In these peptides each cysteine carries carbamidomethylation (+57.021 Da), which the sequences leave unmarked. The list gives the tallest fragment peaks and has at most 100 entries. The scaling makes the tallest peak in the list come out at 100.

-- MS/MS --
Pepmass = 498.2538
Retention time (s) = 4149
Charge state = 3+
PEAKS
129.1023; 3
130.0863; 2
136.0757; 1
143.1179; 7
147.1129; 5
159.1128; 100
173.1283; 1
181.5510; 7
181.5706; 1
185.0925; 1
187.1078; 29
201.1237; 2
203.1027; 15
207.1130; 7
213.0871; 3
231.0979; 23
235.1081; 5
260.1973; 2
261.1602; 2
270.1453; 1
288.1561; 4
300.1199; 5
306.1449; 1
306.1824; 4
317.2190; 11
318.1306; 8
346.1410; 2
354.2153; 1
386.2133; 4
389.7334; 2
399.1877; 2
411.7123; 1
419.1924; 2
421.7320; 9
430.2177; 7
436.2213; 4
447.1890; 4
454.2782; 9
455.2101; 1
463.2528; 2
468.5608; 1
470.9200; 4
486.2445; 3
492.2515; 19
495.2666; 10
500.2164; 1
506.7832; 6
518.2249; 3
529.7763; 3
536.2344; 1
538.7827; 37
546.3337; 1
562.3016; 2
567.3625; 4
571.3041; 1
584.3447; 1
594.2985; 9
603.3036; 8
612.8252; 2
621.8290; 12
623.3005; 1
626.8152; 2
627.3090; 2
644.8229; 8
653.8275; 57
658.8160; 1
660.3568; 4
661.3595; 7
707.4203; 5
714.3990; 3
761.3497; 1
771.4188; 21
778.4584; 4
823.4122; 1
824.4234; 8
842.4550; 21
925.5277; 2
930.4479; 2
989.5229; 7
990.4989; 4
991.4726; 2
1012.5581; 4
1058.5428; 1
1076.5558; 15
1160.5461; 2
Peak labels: 129.1023 [y1-H2O], 130.0863 [y1-NH3], 147.1129 [y1], 159.1128 [y3^2], 173.1283 [internal-VT-CO], 187.1078 [b2], 201.1237 [internal-VT], 203.1027 [internal-TE-CO], 207.1130 [internal-SF-CO], 213.0871 [internal-TE-H2O], 231.0979 [internal-TE], 235.1081 [internal-SF], 260.1973 [y2], 270.1453 [b3-H2O], 288.1561 [b3], 300.1199 [internal-TES-H2O], 306.1449 [internal-SFA], 317.2190 [y3], 318.1306 [internal-TES], 354.2153 [y7-CH4SO^2], 386.2133 [y7^2], 389.7334 [y8-CH4SO^2], 399.1877 [b4-H2O], 421.7320 [y8^2], 436.2213 [y12^3], 454.2782 [y4], 455.2101 [internal-GM[Oxidation]IH], 492.2515 [prec-H2O^3], 495.2666 [y9^2], 506.7832 [y10-CH4SO^2], 529.7763 [y10-H2O^2], 538.7827 [y10^2], 567.3625 [y5], 571.3041 [y11-CH4SO^2], 594.2985 [y11-H2O^2], 603.3036 [y11^2], 621.8290 [y12-CH4SO^2], 644.8229 [y12-H2O^2], 653.8275 [y12^2], 707.4203 [y7-CH4SO], 714.3990 [y6], 761.3497 [b8-H2O], 771.4188 [y7], 778.4584 [y8-CH4SO], 842.4550 [y8], 925.5277 [y9-CH4SO], 989.5229 [y9], 1012.5581 [y10-CH4SO], 1058.5428 [y10-H2O], 1076.5558 [y10]
Peptide candidates: {"SVTESFAGM[Oxidation]IHGLK": 0.99}
Theoretical neutral mass: 1491.7392 Da
Precursor error: +0.3 ppm
Share of listed intensity explained: 84%
Bonds covered: 12 of 13
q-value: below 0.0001
Species: Mus musculus
Precursor neutral mass: 1491.740 Da
Residues the ladder does not order: S1-V2

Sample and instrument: Material from Mus musculus was analysed. Sample details: strain: immortalized bone-marrow-derived macrophages (iBMDM); material: cells; genotype: wild type; treatment: Pam3CSK4 priming then transfected Kdo2-lipid A (double stimulation); time: 6 h priming then 24 h transfection. Digested with trypsin. Fragmentation: HCD; instrument: LTQ Orbitrap Elite.